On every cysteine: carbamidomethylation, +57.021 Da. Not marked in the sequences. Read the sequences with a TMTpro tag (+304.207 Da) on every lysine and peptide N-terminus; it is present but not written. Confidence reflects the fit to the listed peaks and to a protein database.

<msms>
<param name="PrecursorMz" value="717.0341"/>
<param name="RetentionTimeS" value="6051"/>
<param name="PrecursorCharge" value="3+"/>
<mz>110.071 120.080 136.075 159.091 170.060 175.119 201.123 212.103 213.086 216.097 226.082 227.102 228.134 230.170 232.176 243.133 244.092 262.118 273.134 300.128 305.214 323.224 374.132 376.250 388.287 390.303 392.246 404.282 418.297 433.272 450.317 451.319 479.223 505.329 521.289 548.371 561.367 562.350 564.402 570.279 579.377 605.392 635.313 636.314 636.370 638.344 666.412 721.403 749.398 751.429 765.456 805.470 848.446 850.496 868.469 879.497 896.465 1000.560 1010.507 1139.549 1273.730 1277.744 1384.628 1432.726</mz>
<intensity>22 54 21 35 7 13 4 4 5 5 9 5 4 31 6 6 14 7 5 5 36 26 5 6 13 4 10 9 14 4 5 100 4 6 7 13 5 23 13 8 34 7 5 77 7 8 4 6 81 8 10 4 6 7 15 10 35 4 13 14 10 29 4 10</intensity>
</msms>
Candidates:
* SEDLFNEMNWQK - 99%
Modified residues: only the fixed ones
Calculated mass: 2148.0807 Da
Precursor error: -0.1 ppm
Cleavages seen: 11 of 11
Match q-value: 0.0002
From protein: Inositol 1,4,5-trisphosphate-gated calcium channel ITPR1 (Itpr1, P11881)
Residues: 2246-2257
Taxon: Mus musculus
Observed mass: 2148.080 Da
Fragment ions:
451.319 → y1+
749.398 → b4+
636.314 → b3+
120.080 → imm(F)
305.214 → intact tag
159.091 → imm(W)
896.465 → b5+
579.377 → y2+
562.350 → y2-NH3+
868.469 → a5+
244.092 → NE internal
1139.549 → b7+
1010.507 → b6+
879.497 → y4+
765.456 → y3+
392.246 → b1+
226.082 → NE-H2O internal
262.118 → FN internal
521.289 → b2+
721.403 → a4+
561.367 → y2-H2O+
216.097 → NE-CO internal
1384.628 → b9+

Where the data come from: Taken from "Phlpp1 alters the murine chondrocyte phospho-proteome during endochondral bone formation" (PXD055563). The material is from Mus musculus. Sample conditions: material: chondrocytes; extract: total protein (unenriched); fraction: 03. The peptides come from proteins digested with trypsin. The mass spectrometer used for acquisition was Orbitrap Fusion Lumos.